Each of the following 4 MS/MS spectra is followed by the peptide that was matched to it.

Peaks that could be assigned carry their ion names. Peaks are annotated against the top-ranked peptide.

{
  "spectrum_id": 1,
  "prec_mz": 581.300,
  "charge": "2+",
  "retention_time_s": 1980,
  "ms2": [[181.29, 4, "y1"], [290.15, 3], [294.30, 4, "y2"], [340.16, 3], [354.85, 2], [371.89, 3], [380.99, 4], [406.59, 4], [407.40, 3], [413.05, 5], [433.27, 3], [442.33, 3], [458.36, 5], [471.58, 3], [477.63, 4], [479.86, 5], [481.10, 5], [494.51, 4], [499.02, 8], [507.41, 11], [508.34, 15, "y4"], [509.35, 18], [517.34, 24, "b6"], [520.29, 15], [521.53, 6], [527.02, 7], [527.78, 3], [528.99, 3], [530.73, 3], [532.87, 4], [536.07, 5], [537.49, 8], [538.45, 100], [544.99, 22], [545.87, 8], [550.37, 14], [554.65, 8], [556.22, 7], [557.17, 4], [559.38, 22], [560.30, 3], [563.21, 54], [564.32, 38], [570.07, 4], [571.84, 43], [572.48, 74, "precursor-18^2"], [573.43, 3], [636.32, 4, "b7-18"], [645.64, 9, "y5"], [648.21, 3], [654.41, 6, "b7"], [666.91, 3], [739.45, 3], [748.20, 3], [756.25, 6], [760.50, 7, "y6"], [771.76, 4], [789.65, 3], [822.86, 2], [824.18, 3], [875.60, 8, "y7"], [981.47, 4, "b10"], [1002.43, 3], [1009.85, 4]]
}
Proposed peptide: GAGTDDHTLIR[Label:13C(6)] [99%]
Observed mass: 1160.585 Da; Residues the ladder does not order: G1-T4, T8-L9

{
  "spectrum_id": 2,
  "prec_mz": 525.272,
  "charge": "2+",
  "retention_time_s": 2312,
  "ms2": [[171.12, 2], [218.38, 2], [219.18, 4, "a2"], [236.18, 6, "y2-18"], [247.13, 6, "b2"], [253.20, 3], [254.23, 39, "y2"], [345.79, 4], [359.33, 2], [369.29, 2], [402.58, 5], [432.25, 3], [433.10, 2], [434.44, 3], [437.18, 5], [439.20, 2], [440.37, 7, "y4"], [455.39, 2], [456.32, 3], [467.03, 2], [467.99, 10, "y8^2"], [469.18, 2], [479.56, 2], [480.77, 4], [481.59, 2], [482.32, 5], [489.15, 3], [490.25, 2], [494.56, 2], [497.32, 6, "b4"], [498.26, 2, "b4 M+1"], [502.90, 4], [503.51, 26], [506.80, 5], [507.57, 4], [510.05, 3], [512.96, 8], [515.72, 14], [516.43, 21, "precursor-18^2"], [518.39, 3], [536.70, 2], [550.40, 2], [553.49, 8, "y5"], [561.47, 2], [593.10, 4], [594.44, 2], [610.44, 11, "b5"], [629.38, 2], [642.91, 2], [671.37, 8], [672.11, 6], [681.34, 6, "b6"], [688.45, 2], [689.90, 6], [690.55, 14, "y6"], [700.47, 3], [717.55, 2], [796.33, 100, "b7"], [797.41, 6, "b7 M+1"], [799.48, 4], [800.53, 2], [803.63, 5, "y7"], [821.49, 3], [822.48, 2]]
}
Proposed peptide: DMIHIADTK[Label:13C(6)] [99%]
Observed mass: 1048.529 Da; Residues the ladder does not order: T8-K9

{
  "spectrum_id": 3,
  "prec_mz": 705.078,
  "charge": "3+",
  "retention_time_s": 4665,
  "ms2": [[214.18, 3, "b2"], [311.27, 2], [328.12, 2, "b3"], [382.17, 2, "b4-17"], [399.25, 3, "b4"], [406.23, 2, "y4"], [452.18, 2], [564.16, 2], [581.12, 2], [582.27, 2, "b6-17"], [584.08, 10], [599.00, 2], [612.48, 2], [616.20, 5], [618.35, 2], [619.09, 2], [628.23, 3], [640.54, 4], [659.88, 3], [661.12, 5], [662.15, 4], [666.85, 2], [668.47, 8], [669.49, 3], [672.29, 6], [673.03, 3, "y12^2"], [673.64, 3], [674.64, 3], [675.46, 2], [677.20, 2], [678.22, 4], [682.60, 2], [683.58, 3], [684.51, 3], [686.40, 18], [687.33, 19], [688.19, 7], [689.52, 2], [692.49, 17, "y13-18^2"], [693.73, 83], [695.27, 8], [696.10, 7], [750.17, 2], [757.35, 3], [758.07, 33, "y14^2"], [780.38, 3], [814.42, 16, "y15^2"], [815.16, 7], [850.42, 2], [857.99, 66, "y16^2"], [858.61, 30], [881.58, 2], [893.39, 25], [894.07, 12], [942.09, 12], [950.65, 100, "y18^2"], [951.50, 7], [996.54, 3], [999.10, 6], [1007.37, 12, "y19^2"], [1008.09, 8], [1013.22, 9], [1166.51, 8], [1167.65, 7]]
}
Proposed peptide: VNNASLIGLGYTQTLR[Label:13C(6)]PGVK[Label:13C(6)] [90%]
Observed mass: 2112.212 Da; Residues the ladder does not order: I7-G8, L9-R16, P17-K20

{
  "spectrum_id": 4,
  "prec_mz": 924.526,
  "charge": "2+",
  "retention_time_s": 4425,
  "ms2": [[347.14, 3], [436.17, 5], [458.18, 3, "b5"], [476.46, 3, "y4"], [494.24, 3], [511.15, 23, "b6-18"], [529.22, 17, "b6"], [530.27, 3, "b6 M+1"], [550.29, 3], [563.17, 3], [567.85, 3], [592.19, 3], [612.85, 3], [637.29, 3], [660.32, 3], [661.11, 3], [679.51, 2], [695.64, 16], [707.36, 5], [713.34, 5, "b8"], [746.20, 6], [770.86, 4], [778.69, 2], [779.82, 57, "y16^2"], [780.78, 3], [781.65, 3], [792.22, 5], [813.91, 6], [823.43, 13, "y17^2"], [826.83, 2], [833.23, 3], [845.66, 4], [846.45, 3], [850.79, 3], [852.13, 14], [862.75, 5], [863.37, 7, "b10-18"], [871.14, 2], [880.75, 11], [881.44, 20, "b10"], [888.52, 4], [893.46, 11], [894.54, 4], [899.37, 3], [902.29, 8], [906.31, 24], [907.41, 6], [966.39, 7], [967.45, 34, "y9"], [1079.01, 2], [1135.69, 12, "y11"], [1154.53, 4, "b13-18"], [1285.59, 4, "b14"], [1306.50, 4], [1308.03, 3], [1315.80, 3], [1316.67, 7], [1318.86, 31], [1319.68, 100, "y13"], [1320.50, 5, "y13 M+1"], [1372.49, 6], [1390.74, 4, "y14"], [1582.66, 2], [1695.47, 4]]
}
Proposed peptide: MASPAAPSPAPPPISPIIK[Label:13C(6)] [99%]
Observed mass: 1847.037 Da; Residues the ladder does not order: M1-A2, P4-A5, P7-S8, P9-A10, P11-I14, P16-K19

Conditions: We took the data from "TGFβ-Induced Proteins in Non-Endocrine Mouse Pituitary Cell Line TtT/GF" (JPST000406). Species of origin: Mus musculus. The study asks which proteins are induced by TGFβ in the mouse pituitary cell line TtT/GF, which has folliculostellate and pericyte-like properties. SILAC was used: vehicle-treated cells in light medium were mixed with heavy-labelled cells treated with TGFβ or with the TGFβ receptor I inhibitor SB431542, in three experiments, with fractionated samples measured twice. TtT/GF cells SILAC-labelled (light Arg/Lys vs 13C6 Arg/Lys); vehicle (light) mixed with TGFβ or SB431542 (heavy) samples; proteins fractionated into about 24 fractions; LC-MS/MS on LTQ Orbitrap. The proteins were cleaved with trypsin. Instrument | LTQ Orbitrap. The fragment scans are low resolution (about ±0.5 m/z).